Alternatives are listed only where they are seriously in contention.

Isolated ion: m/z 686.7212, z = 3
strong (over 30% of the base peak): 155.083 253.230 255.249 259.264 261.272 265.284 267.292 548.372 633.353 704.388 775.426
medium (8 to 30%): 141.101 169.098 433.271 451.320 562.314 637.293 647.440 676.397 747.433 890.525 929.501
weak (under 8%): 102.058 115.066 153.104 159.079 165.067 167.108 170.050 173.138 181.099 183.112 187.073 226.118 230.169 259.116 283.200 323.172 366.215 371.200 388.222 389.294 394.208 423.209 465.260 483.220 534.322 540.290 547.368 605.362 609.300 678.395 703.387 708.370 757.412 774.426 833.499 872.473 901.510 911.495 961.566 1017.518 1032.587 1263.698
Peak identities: y1+ +K[TMTpro] at 451.320 | y2+ +P at 548.372 | y3+ +V at 647.440 | y5+ +GE at 833.499 | y6+ +G at 890.525 | y7+ +A at 961.566 | y8+ +A at 1032.587 | b1+ +[TMTpro]-Q at 433.271 | b2+ +E at 562.314 | b3+ +A at 633.353 | b4+ +A at 704.388 | b5+ +A at 775.426 | b6+ +P at 872.473 | b7+ +G at 929.501 | b5-H2O+ at 757.412 | b7-H2O+ at 911.495 | a2+ at 534.322 | a3+ at 605.362 | a4+ at 676.397 | a5+ at 747.433 | a7+ at 901.510 | APG internal at 226.118 | APGP internal at 323.172 | PGPAA internal at 394.208 | PAAGGE internal at 483.220
Match: [TMTpro]-QEAAAPGPAAGGEVPK[TMTpro]
Conf.: 99%
Modifications: a TMTpro tag on the N-terminus and a TMTpro tag on K16 | Monoisotopic mass: 2057.1402 Da | Explained intensity: 40% | From protein: Brain abundant, membrane attached signal protein 1 (LOC113833947, A0A8C2LTY0) | Position in protein: 111-126 | Organism: Cricetulus griseus | Termini: one end was not made by the enzyme

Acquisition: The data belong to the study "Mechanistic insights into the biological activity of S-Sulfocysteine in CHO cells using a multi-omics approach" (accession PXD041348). The sample analysed here came from Cricetulus griseus. Sample details: run type: fraction series; strain: CHO-K1 GS; material: cells; extract: tryptic peptides, high pH reversed-phase fraction; fraction: fraction 2. Digested with trypsin. Measurements were performed with timsTOF Pro as the instrument.